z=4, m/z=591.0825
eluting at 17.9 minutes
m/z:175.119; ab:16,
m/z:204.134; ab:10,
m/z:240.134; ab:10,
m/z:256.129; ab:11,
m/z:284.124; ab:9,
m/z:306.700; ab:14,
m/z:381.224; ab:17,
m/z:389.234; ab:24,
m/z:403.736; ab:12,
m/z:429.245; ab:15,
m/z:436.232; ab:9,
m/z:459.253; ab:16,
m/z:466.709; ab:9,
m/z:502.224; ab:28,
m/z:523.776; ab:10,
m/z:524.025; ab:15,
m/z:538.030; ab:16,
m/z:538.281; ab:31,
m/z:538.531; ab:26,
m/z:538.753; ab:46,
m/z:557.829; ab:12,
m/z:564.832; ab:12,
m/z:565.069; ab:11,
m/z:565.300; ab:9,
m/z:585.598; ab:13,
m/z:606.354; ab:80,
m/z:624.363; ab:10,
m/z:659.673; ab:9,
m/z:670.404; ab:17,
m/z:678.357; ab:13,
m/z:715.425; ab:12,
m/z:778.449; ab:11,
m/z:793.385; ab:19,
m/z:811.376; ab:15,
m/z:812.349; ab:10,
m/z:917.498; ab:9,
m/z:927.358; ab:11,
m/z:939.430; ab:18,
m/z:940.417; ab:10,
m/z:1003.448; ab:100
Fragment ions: none
First choice: no reliable match
Measured neutral mass: 2360.301 Da

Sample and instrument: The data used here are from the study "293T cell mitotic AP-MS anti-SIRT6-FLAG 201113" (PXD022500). Taxonomy: Homo sapiens. Sample conditions: strain: HEK293T; material: cells; treatment: paclitaxel (mitotic arrest); time: mitosis; medium: DMEM with 10% fetal bovine serum; extract: anti-FLAG immunoprecipitation, in-gel digest. Proteolytic enzyme: trypsin. Instrument: Q Exactive HF, HCD.